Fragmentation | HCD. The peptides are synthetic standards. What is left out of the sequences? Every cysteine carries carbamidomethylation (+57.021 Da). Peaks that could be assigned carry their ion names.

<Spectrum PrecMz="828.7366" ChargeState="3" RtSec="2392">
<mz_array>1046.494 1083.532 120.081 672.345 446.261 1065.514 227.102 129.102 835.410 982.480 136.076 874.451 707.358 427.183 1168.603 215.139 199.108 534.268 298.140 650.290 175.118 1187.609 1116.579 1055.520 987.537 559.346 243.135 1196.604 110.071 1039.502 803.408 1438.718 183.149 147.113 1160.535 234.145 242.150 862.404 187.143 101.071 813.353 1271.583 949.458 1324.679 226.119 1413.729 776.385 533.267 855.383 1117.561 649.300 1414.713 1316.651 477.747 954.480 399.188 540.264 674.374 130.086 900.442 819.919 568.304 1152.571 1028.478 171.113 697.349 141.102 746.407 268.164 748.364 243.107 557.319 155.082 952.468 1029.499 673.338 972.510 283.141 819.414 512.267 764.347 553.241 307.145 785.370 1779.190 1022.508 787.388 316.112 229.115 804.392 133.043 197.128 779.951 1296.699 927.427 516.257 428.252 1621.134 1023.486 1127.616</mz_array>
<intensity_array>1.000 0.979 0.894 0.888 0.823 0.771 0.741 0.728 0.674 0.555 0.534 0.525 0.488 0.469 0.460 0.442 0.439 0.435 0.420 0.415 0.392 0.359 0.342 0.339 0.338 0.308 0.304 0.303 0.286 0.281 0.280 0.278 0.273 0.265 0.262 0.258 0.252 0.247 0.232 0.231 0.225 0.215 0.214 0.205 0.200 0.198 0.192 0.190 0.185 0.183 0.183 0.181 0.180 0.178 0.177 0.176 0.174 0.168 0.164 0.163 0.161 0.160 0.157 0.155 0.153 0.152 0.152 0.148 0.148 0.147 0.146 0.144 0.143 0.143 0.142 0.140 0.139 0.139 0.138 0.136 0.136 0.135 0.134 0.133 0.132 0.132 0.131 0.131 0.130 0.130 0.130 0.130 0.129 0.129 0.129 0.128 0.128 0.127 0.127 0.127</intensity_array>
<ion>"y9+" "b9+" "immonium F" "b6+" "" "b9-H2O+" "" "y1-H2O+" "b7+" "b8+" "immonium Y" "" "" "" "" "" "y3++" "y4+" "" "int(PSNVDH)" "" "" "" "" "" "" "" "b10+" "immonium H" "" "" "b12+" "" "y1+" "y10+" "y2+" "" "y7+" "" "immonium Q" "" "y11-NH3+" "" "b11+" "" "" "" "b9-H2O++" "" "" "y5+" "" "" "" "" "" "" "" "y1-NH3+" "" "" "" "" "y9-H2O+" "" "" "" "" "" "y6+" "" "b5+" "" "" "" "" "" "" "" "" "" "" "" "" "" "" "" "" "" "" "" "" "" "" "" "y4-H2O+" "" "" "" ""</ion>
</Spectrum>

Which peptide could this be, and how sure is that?
MGRIVDYFTIQNPSNVDHYSK (prob. 0.99)

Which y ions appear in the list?
y1, y2, y3, y4, y5, y6, y7, y9 and y10.

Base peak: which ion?
m/z 1046.494 is y9+: the last 9 residues (PSNVDHYSK), charge 1+.

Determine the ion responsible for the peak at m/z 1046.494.
m/z 1046.494 is assigned as y9+, that is, the last 9 residues (PSNVDHYSK), charge 1+.

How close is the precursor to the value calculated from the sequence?
The mass error is -1.0 ppm, as the calculated m/z is 828.7374.